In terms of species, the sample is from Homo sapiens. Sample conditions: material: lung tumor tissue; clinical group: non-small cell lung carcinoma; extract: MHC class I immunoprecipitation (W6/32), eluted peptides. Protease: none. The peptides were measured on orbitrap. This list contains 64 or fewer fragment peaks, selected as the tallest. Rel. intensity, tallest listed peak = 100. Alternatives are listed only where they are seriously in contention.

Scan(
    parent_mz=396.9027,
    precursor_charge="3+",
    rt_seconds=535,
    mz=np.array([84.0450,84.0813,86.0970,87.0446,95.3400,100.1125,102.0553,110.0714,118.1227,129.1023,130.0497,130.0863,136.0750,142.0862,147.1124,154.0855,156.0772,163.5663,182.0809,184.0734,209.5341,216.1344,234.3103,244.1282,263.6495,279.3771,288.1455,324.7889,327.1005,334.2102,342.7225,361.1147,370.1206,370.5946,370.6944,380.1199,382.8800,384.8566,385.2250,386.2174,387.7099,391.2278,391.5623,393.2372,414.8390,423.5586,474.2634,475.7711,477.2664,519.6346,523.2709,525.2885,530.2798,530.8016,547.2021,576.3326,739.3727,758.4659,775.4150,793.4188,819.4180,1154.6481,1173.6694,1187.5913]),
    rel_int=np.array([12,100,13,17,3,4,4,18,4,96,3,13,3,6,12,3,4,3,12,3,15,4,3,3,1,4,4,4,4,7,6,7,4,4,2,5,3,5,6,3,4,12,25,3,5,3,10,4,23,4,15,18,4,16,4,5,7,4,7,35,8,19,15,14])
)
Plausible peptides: {"KLKDQVSKDK": "almost certain, 99%"}
Mods: none | Theoretical neutral mass: 1187.6874 Da | Cleavages seen: 6 of 9 | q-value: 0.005 | Protein: Transcriptional enhancer factor TEF-4 (TEAD2, Q15562) | Species: Homo sapiens
Fragment ions:
84.0450,immonium Q-NH3
84.0813,immonium K-NH3
86.0970,immonium L/I
129.1023,y1-H2O+
130.0863,y1-NH3+
147.1124,y1+
244.1282,y2-H2O+
391.2278,parent-NH3+++
474.2634,y8++
477.2664,y4+
530.8016,y9++
576.3326,y5+
819.4180,y7+